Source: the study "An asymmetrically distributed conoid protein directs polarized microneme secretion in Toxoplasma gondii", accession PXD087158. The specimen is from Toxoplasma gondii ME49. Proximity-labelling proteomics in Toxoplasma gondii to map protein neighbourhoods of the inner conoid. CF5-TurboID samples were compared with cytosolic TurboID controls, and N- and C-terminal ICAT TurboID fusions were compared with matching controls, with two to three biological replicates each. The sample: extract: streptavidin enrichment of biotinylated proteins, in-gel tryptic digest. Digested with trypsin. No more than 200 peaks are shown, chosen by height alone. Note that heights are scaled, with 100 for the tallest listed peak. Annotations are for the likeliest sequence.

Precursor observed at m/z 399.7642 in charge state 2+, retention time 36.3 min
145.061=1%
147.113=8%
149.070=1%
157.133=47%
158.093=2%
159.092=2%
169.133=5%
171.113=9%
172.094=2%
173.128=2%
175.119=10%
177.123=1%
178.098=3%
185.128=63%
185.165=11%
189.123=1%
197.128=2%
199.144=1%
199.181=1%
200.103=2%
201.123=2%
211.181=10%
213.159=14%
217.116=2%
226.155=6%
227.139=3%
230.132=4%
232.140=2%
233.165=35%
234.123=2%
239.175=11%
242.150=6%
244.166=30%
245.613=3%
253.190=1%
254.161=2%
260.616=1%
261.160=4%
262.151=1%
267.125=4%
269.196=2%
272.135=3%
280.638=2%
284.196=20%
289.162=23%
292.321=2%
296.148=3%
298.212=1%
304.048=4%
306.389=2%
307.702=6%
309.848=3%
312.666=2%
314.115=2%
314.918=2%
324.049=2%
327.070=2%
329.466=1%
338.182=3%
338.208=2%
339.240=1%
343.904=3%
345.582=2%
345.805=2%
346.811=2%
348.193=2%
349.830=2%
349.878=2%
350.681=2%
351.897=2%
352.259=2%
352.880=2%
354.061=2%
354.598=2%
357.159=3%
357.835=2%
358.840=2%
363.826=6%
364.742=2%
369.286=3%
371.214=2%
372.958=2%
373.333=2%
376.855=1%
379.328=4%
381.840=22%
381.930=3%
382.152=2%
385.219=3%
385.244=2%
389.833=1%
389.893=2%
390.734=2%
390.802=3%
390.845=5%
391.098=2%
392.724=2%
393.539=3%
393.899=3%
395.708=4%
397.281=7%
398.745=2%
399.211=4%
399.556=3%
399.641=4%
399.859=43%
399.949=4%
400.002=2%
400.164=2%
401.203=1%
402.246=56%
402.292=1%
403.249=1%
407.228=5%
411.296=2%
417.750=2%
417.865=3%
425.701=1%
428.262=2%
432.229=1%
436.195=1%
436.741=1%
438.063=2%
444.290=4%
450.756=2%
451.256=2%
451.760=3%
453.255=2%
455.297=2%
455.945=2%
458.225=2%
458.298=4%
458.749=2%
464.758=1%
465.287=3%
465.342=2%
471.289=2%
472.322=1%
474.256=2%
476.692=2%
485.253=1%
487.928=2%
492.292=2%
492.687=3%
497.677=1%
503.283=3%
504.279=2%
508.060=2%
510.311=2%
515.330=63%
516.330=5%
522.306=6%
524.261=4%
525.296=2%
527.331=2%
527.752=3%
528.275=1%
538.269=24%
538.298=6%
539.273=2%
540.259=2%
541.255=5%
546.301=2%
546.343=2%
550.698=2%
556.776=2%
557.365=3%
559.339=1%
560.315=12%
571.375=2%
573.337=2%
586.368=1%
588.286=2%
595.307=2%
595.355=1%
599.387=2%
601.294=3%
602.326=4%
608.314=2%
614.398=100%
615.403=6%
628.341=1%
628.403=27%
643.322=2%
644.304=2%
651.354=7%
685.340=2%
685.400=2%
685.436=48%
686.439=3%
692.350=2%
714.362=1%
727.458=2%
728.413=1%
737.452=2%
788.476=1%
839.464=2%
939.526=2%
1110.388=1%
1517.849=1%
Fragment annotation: 175.119 y1 +R, 232.140 y2 +G, 289.162 y3 +G, 402.246 y4 +L, 515.330 y5 +L, 614.398 y6 +V, 307.702 y6^2+, 685.436 y7 +A, 185.128 b2 +IA, 284.196 b3 +V, 397.281 b4 +L, 158.093 y1-17, 272.135 y3-17, 385.219 y4-17, 157.133 a2, 369.286 a4, 171.113 int AV, 185.165 int VL-28, 213.159 int VL, 403.249 y4 isotope, 516.330 y5 isotope, 615.403 y6 isotope, 686.439 y7 isotope
Leading candidate: IAVLLGGR 0.99
PTMs: none
Formula: C36H67N11O9
Calculated mass: 797.5123 Da
Error: +1.9 ppm
Share of listed intensity explained: 45%
Bond coverage: 7 of 7
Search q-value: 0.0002
Source protein: ATP-dependent metallopeptidase HflB subfamily protein (TGME49_202630, S8F993)
Protein positions: 960-967
Organism: Toxoplasma gondii
Neutral mass: 797.514 Da
Order taken from the database: none